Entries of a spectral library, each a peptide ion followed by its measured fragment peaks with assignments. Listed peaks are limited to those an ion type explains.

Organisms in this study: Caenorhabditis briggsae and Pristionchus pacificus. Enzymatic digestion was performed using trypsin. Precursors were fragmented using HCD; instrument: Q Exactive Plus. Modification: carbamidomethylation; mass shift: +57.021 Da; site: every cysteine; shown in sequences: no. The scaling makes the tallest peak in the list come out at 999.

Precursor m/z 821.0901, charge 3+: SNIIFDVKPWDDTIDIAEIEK
174.088 / 42 (a(2)); 185.056 / 67 (b(2)-NH3); 199.181 / 58 (int II-CO); 202.082 / 999 (b(2)); 227.176 / 35 (int II); 228.171 / 74 (int VK)
263.103 / 42 (int FD); 276.156 / 45 (y(2)); 287.171 / 131 (a(3)); 315.167 / 619 (b(3)); 362.171 / 64 (int FDV); 376.187 / 120 (int IFD)
389.239 / 60 (y(3)); 400.257 / 33 (a(4)); 428.251 / 117 (b(4)); 475.256 / 61 (int IFDV); 490.268 / 34 (int FDVK); 518.286 / 33 (y(4))
589.320 / 76 (y(5)); 702.404 / 104 (y(6)); 772.878 / 113 (y(13)^2); 817.432 / 182 (y(7)); 836.926 / 125 (y(14)^2); 886.461 / 119 (y(15)^2)
930.516 / 54 (y(8)); 943.973 / 104 (y(16)^2); 1017.508 / 432 (y(17)^2); 1031.567 / 32 (y(9)); 1074.051 / 298 (y(18)^2); 1130.594 / 74 (y(19)^2)
1146.590 / 55 (y(10)); 1261.618 / 35 (y(11)); 1544.751 / 448 (y(13))
Posterior probability: 0.99

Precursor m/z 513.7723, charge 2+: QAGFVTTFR
72.082 / 126 (V immonium); 74.061 / 28 (T immonium); 84.045 / 81 (Q-NH3 immonium); 101.071 / 127 (a(1)); 120.081 / 642 (F immonium); 172.108 / 197 (a(2))
175.119 / 109 (y(1)); 177.102 / 152 (int GF-CO); 182.092 / 179 (b(2)-H2O); 183.077 / 75 (b(2)-NH3); 200.103 / 137 (b(2)); 205.097 / 36 (int GF)
239.114 / 34 (b(3)-H2O); 257.124 / 47 (b(3)); 322.188 / 43 (y(2)); 386.183 / 40 (b(4)-H2O); 387.166 / 159 (b(4)-NH3); 423.235 / 109 (y(3))
486.235 / 26 (b(5)-NH3); 504.767 / 999 (parent-H2O^2); 524.283 / 545 (y(4)); 623.351 / 441 (y(5)); 770.418 / 52 (y(6)); 827.441 / 376 (y(7))
898.478 / 84 (y(8))
Posterior probability: 0.99

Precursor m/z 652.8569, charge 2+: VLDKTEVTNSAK
129.103 / 772 (y(1)-H2O); 130.086 / 114 (y(1)-NH3); 147.113 / 417 (y(1)); 185.165 / 984 (a(2)); 213.160 / 455 (b(2)); 218.150 / 147 (y(2))
244.130 / 588 (int DK); 305.182 / 134 (y(3)); 328.187 / 222 (b(3)); 357.214 / 75 (int LDK); 419.228 / 106 (y(4)); 456.282 / 116 (b(4))
489.267 / 403 (y(9)^2); 520.276 / 230 (y(5)); 537.776 / 127 (y(10)-H2O^2); 546.781 / 828 (y(10)^2); 557.327 / 93 (b(5)); 594.319 / 73 (y(11)-H2O^2)
594.815 / 92 (y(11)-NH3^2); 603.323 / 532 (y(11)^2); 619.342 / 235 (y(6)); 643.852 / 384 (parent-H2O^2); 686.370 / 78 (b(6)); 748.385 / 329 (y(7))
785.440 / 93 (b(7)); 831.429 / 129 (y(8)-H2O); 849.432 / 999 (y(8)); 977.530 / 254 (y(9)); 1092.555 / 659 (y(10))
Posterior probability: 0.99

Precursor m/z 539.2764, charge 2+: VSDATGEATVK
84.082 / 266 (K-NH3 immonium); 102.056 / 103 (E immonium); 129.103 / 634 (y(1)-H2O); 147.113 / 184 (y(1)); 159.113 / 999 (a(2)); 187.108 / 916 (b(2))
203.066 / 149 (int SD); 274.103 / 119 (int SDA); 284.124 / 279 (b(3)-H2O); 302.135 / 376 (b(3)); 347.228 / 119 (y(3)); 418.266 / 107 (y(4))
480.738 / 142 (y(10)-H2O^2); 604.330 / 684 (y(6)); 705.379 / 610 (y(7)); 776.416 / 505 (y(8)); 891.441 / 862 (y(9)); 978.467 / 739 (y(10))
Posterior probability: 0.99

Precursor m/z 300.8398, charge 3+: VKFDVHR
72.082 / 999 (V immonium); 84.081 / 418 (K-NH3 immonium); 101.108 / 30 (K immonium); 110.072 / 69 (H immonium); 112.087 / 32 (R-NH3 immonium); 120.081 / 231 (F immonium)
156.593 / 75 (y(2)^2); 175.119 / 210 (y(1)); 206.127 / 159 (y(3)^2); 235.109 / 34 (int FD-CO); 263.103 / 44 (int FD); 263.640 / 41 (y(4)^2)
312.178 / 121 (y(2)); 337.175 / 143 (y(5)^2); 392.708 / 57 (y(6)-NH3^2); 401.222 / 137 (y(6)^2); 411.246 / 116 (y(3)); 526.273 / 150 (y(4))
673.341 / 125 (y(5))
Posterior probability: 0.99